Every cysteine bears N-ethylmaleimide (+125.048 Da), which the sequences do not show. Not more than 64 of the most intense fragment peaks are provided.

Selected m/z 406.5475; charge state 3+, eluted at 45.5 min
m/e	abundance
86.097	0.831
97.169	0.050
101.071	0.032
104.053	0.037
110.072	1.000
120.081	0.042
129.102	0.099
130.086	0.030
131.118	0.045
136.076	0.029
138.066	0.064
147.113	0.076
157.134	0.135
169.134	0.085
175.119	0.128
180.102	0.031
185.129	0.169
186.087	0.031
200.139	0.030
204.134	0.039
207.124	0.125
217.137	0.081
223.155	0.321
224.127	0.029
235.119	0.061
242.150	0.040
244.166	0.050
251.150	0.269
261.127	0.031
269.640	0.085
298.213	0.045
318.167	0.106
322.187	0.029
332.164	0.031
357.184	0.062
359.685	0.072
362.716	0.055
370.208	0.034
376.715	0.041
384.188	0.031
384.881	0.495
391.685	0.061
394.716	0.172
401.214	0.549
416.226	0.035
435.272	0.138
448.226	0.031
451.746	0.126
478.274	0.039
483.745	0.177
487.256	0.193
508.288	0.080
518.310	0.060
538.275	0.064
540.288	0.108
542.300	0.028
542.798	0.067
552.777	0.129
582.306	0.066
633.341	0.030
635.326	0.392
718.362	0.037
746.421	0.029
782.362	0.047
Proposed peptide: HLALM[Oxidation]PHPER at M+1 (probable, 90%); alternatively IMGQIERGEGK (unlikely, 5%)
Chemical formula: C53H85N17O14S | Bond coverage: 8 of 9 | Measured neutral mass: 1216.621 Da (M+1 peak)
Annotation, assuming the first:
86.097  immonium L/I
104.053  immonium M
110.072  immonium H
157.134  internal LA-CO
175.119  y1
185.129  internal LA
207.124  internal PH-CO
223.155  a2
235.119  internal PH
251.150  b2
261.127  y4-NH3 2+
269.640  y4 2+
298.213  internal LAL
318.167  y5 2+
322.187  b3
332.164  internal ALM[Oxidation]
359.685  y6-CH4SO 2+
384.188  y3-NH3
384.881  prec-CH4SO 3+
391.685  y6 2+
401.214  y3
416.226  y7-CH4SO 2+
435.272  b4
448.226  y7 2+
451.746  y8-CH4SO 2+
483.745  y8 2+
508.288  y9-CH4SO 2+
518.310  b5-CH4SO
538.275  y4
540.288  y9 2+
582.306  b5
635.326  y5
718.362  y6-CH4SO
782.362  y6

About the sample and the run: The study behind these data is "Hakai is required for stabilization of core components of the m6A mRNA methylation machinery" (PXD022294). The material is from Drosophila melanogaster. Sample details: strain: S2R+; material: cells; genotype: control knockdown (lacZ dsRNA). The peptides result from digestion with trypsin. Which instrument and fragmentation? Q Exactive Plus and HCD.